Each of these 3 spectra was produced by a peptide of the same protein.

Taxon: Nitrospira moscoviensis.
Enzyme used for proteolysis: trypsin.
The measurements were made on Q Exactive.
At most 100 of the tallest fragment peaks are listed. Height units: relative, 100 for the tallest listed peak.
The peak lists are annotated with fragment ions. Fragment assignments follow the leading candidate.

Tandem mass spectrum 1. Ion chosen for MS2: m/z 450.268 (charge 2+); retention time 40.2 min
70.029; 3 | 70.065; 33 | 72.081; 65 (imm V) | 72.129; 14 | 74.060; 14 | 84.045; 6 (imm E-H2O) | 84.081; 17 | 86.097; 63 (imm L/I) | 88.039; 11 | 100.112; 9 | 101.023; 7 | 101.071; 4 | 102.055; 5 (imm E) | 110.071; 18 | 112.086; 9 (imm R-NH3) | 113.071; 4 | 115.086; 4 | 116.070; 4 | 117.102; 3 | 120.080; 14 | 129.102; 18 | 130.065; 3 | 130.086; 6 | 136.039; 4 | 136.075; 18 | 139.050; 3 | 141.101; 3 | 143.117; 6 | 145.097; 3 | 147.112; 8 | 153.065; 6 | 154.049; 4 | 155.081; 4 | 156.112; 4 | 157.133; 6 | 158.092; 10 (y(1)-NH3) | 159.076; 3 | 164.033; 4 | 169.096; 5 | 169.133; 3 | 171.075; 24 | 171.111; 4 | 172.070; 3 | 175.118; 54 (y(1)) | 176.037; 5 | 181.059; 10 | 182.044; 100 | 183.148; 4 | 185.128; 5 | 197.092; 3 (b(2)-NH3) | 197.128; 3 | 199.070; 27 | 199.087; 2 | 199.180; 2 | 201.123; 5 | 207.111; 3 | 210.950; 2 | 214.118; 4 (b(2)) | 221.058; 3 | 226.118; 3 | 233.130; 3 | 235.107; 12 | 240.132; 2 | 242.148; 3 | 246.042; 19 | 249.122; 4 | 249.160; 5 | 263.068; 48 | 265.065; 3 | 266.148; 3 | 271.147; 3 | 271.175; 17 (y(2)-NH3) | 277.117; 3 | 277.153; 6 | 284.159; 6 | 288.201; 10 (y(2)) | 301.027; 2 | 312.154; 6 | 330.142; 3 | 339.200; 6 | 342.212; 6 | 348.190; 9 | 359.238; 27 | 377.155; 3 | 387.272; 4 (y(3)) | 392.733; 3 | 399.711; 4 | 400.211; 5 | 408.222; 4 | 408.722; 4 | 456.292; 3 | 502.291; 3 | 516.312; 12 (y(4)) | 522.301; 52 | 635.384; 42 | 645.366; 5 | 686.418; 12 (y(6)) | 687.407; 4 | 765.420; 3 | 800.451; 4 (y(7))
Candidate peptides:
1. VNGLEVLR | 99%

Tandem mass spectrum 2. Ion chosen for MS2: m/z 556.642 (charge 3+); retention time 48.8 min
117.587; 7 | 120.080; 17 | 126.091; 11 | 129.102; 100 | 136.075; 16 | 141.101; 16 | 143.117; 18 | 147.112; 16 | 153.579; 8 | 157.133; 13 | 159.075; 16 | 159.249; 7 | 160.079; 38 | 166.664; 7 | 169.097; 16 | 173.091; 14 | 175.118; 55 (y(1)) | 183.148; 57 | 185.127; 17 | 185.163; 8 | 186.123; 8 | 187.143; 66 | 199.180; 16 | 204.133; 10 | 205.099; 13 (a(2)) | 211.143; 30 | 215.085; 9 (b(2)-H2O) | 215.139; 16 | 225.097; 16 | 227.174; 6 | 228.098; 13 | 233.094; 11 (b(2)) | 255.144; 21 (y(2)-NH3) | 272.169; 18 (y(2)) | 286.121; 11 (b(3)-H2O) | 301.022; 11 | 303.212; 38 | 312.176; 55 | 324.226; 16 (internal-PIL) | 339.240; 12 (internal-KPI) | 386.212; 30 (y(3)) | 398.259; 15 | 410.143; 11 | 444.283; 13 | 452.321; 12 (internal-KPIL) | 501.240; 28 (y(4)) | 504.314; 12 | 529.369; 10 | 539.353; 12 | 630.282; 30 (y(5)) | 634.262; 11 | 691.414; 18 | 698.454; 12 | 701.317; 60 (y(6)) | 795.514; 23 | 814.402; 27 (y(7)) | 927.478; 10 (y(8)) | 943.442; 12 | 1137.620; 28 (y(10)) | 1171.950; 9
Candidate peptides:
1. MTAVKPILLAEDNPR | 99%

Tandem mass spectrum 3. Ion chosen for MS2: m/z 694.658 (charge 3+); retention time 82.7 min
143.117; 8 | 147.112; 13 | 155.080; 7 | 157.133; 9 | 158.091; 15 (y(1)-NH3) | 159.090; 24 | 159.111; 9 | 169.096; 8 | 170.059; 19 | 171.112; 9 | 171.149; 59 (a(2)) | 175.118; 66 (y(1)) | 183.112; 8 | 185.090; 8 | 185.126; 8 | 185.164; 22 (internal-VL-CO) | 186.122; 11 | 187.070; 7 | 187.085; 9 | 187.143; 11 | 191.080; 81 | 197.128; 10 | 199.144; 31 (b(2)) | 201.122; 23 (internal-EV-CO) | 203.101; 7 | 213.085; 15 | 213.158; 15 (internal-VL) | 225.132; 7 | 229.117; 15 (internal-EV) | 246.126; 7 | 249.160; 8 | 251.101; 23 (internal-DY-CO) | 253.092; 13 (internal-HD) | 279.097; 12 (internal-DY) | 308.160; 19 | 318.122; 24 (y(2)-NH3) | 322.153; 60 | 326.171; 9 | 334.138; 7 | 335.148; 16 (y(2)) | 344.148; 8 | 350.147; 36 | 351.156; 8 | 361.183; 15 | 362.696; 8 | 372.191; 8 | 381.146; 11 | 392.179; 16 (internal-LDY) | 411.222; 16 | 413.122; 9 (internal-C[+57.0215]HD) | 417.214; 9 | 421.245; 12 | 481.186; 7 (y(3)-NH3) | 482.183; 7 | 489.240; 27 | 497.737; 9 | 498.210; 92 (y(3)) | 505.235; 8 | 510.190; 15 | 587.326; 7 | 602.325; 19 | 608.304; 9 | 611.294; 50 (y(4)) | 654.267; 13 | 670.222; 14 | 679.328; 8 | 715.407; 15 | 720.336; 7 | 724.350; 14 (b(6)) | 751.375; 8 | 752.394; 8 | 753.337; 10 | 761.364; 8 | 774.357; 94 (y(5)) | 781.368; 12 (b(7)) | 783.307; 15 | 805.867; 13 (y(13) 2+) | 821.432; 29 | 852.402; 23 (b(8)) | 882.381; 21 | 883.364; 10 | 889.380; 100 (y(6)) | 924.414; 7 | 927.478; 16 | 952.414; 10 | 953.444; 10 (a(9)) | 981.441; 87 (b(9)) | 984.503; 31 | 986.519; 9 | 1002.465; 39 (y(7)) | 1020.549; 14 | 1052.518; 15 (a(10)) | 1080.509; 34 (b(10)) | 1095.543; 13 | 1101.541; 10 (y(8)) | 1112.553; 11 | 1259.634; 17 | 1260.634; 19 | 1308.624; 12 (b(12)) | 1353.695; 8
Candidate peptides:
1. VVLC[+57.0215]HDGAEVLDYLYC[+57.0215]R | 99%
Probable co-eluting peptide: YWLDGGKFQGPDLLGAGER, 3+, precursor 693.68. Ions: 350.147 [b(2)], 361.183 [y(3)], 489.240 [y(5)], 602.325 [y(6)], 715.407 [y(7)], 984.503 [y(10)], 1259.634 [y(12)]

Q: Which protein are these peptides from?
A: Signal transduction response regulator, receiver domain (NITMOv2_0154, A0A0K2G6V8).

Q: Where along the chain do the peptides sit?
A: MTAVKPILLAEDNPR (1-15), VVLCHDGAEVLDYLYCR (33-49), VNGLEVLR (72-79).

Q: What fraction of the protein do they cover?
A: 40 of 151 residues, which is 26%.